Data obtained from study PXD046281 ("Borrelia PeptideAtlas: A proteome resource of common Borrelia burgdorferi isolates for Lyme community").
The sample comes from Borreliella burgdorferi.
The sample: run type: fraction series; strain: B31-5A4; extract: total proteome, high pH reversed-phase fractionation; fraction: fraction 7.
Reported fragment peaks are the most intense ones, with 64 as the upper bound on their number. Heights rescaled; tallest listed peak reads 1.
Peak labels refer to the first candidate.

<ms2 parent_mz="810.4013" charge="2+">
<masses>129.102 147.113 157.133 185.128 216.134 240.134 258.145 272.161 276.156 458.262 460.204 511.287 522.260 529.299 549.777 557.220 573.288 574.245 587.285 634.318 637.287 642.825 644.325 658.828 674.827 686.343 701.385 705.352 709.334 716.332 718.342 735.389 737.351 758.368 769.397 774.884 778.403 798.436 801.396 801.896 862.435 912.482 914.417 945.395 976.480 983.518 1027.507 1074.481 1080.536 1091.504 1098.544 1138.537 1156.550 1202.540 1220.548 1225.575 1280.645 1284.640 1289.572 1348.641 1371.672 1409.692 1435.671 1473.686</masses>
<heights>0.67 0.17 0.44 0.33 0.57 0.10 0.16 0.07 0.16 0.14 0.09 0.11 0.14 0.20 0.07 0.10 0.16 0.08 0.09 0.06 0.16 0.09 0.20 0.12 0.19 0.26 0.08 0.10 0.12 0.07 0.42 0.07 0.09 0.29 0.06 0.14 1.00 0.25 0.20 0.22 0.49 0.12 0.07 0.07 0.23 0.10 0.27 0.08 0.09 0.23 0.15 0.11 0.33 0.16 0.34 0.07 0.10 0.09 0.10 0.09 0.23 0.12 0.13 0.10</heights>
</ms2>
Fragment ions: 147.113 = y1 +K | 276.156 = y2 +E | 522.260 = y4 +M(ox)V | 637.287 = y5 +D | 862.435 = y7 +PK | 976.480 = y8 +N | 1091.504 = y9 +D | 1220.548 = y10 +E | 1348.641 = y11 +K | 674.827 = y11++ | 1435.671 = y12 +S | 718.342 = y12++ | 774.884 = y13++ +L | 185.128 = b2 +AL | 272.161 = b3 +S | 529.299 = b5 +KE | 644.325 = b6 +D | 758.368 = b7 +N | 983.518 = b9 +PK | 1098.544 = b10 +D | 549.777 = b10++ | 1473.686 = b13 +M(ox)VE | 737.351 = b13++ | 129.102 = y1-H2O | 258.145 = y2-H2O | 458.262 = y4-CH4SO | 573.288 = y5-CH4SO | 701.385 = y6-CH4SO | 798.436 = y7-CH4SO | 912.482 = y8-CH4SO | 1027.507 = y9-CH4SO | 1074.481 = y9-NH3 | 1156.550 = y10-CH4SO | 1202.540 = y10-H2O | 1284.640 = y11-CH4SO | 642.825 = y11-CH4SO++ | 1371.672 = y12-CH4SO | 686.343 = y12-CH4SO++ | 709.334 = y12-H2O++ | 511.287 = b5-H2O | 1080.536 = b10-H2O | 1280.645 = b12-CH4SO | 1409.692 = b13-CH4SO | 157.133 = a2 | 778.403 = parent-CH4SO++ | 801.396 = parent-H2O++ | 801.896 = parent-NH3++ | 216.134 = internal-SK | 460.204 = internal-SKED | 587.285 = internal-PKDM(ox)V | 716.332 = internal-PKDM(ox)VE
Call: ALSKEDNPKDM(ox)VEK (prob. 0.99)
Mass error: +0.5 ppm
Explained intensity: 91%
Cleavages seen: 11 of 13
Neutral mass: 1618.788 Da